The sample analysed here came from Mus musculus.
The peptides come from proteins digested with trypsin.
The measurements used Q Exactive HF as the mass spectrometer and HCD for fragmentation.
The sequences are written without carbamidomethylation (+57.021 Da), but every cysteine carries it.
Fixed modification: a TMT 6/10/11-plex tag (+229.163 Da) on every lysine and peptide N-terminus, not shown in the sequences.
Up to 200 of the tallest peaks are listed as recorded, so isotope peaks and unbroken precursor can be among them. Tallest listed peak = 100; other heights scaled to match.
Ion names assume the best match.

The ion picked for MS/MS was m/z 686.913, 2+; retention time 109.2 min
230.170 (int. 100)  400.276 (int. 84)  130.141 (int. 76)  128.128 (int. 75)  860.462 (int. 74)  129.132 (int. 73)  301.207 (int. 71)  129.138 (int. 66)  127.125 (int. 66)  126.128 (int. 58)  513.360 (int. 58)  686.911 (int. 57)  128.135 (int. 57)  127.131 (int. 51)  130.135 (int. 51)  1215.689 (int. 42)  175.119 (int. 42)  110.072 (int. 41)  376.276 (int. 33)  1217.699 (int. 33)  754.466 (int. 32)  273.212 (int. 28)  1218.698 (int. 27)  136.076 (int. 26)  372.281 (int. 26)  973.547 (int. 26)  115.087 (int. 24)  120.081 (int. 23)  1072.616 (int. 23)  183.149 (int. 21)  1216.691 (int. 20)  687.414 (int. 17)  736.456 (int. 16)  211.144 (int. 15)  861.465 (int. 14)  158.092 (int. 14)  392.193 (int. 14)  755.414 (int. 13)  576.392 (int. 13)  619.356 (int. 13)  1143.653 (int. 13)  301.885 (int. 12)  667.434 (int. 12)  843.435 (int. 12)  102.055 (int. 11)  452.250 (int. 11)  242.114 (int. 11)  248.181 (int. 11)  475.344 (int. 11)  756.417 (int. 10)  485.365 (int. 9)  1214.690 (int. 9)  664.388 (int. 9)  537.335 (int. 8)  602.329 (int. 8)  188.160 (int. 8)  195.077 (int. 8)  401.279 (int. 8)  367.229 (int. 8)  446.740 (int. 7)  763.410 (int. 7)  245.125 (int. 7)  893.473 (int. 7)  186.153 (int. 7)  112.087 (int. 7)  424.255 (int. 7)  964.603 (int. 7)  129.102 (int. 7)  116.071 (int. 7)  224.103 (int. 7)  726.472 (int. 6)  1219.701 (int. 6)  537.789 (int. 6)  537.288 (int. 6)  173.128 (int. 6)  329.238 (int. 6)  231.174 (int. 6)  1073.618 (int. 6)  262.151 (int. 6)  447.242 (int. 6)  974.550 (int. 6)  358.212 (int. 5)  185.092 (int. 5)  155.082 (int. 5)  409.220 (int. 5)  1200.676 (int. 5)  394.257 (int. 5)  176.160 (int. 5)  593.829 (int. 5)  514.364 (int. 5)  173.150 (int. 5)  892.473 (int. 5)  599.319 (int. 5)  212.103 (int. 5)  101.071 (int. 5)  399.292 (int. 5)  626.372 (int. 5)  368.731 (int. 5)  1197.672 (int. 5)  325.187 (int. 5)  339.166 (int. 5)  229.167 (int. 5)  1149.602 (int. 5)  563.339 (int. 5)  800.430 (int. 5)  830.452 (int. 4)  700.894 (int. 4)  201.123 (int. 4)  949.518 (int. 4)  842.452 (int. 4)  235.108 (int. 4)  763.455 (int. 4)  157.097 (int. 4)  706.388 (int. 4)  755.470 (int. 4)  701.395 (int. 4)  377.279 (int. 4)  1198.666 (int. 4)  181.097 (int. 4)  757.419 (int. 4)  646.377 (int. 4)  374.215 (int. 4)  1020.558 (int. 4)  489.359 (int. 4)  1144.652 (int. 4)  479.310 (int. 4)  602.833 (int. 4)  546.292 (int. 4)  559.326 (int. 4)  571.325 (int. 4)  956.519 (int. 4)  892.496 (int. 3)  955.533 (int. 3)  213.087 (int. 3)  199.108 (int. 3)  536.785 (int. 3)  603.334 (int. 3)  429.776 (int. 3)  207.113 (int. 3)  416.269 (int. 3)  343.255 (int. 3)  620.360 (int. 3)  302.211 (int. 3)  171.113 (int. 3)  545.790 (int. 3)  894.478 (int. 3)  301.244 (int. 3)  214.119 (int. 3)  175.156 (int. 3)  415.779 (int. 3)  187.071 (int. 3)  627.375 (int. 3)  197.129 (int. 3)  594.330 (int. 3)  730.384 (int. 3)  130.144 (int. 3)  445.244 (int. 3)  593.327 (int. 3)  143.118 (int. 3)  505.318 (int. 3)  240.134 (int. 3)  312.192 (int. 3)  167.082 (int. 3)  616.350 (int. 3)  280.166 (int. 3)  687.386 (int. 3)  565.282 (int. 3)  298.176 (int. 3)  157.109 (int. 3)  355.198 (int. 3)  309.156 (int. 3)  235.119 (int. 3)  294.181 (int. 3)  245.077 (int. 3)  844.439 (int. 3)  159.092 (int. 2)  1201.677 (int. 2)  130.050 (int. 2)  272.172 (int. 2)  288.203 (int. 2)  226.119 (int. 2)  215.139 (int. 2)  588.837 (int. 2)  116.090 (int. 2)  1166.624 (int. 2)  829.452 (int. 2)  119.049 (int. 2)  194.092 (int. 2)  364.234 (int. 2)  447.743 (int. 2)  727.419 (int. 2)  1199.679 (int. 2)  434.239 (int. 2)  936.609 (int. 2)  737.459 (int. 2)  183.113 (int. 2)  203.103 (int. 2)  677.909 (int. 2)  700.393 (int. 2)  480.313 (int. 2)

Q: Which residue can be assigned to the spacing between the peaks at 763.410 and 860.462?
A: A gap of 97.052 fits proline (P), residue mass 97.053.

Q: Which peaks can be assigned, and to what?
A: [(112.087, "R-NH3 immonium"), (120.081, "F immonium"), (126.128, "reporter"), (127.125, "reporter"), (127.131, "reporter"), (128.128, "reporter"), (128.135, "reporter"), (129.132, "reporter"), (129.138, "reporter"), (130.135, "reporter"), (130.141, "reporter"), (130.144, "reporter"), (155.082, "internal PG"), (157.097, "internal SP-CO"), (157.109, "y1-H2O"), (158.092, "y1-NH3"), (167.082, "internal SP-H2O"), (175.119, "y1"), (183.149, "internal LP-CO"), (185.092, "internal SP"), (207.113, "internal FS-CO"), (211.144, "internal LP"), (224.103, "internal PGS-H2O"), (230.170, "whole tag"), (231.174, "whole tag iso1"), (235.108, "internal FS"), (242.114, "internal PGS"), (245.125, "y2-NH3"), (262.151, "y2"), (273.212, "a1"), (280.166, "internal SPI-H2O"), (298.176, "internal SPI"), (301.207, "b1"), (302.211, "b1 iso1"), (339.166, "internal PGSP"), (355.198, "internal LPGS"), (358.212, "internal PIF"), (372.281, "a2"), (392.193, "y3-NH3"), (400.276, "b2"), (401.279, "b2 iso1"), (409.220, "y3"), (445.244, "internal SPIF"), (452.250, "internal PGSPI"), (485.365, "a3"), (513.360, "b3"), (514.364, "b3 iso1"), (599.319, "internal PGSPIF"), (602.329, "y5-NH3"), (603.334, "y5-NH3 iso1"), (619.356, "y5"), (620.360, "y5 iso1"), (667.434, "b5"), (677.909, "p-H2O^2+"), (686.911, "p^2+"), (687.414, "p^2+ iso1"), (706.388, "y6"), (726.472, "a6"), (736.456, "b6-H2O"), (737.459, "b6-H2O iso1"), (754.466, "b6"), (755.470, "b6 iso1"), (763.410, "y7"), (842.452, "y8-H2O"), (843.435, "y8-NH3"), (844.439, "y8-NH3 iso1"), (860.462, "y8"), (861.465, "y8 iso1"), (936.609, "a8"), (955.533, "y9-H2O"), (956.519, "y9-NH3"), (964.603, "b8"), (973.547, "y9"), (974.550, "y9 iso1"), (1072.616, "y10"), (1073.618, "y10 iso1")]

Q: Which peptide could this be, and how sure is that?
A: AVLPGSPIFSR
Estimated probability: 99%

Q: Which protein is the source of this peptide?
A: RelA-associated inhibitor (Ppp1r13l, Q5I1X5), residues 389 to 399.